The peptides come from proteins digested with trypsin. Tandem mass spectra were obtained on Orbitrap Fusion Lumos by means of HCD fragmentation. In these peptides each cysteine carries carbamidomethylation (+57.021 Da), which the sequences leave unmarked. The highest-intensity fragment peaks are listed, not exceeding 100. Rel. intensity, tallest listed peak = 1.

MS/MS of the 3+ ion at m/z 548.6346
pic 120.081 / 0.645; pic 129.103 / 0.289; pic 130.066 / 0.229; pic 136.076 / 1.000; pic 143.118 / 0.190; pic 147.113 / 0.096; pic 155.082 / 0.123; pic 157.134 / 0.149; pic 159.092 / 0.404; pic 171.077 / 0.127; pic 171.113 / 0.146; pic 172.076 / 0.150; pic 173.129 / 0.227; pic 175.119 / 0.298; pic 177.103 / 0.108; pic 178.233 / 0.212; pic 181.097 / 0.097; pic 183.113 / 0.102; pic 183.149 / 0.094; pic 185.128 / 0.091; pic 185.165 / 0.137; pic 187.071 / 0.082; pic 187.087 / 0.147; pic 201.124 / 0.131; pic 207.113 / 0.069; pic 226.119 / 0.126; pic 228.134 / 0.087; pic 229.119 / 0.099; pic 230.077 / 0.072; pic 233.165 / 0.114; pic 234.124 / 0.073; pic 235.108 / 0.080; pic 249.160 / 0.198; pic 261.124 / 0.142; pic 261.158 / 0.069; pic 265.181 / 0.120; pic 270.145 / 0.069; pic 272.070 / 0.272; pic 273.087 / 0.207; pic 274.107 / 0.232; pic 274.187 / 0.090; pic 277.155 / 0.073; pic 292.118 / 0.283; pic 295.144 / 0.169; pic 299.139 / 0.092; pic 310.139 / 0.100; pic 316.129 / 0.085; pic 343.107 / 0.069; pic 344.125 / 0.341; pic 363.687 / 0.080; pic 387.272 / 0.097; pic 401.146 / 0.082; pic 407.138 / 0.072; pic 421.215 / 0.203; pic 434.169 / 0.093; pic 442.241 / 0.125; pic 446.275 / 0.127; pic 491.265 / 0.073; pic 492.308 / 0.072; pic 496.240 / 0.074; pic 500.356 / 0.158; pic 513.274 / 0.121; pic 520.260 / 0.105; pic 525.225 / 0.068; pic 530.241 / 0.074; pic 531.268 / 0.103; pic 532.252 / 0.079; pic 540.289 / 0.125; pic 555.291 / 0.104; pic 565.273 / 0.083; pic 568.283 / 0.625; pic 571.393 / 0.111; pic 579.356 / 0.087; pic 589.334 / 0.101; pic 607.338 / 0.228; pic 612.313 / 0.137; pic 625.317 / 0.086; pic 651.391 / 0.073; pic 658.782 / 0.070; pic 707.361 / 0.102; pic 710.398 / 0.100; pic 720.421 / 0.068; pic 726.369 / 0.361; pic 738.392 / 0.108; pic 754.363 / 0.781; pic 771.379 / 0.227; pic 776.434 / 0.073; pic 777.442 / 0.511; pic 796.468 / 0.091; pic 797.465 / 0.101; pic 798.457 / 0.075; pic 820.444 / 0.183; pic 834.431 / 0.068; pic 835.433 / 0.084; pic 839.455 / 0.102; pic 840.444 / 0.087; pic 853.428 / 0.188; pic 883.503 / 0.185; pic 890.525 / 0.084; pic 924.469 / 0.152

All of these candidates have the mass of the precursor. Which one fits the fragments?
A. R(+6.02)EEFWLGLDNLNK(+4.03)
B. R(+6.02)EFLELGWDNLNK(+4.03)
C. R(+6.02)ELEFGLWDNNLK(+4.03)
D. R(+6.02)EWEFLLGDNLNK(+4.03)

The answer is R(+6.02)EEFWLGLDNLNK(+4.03), option A. Matched fragment ions of the b and y series: 10 for A, 3 for B, 3 for C and 6 for D.

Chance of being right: 99%
Interpreted peaks:
120.081 immonium F
159.092 immonium W
265.181 y2
421.215 b3
492.308 y4
540.289 a4
568.283 b4
607.338 y5
720.421 y6
726.369 a5
754.363 b5
777.442 y7
890.525 y8
924.469 b7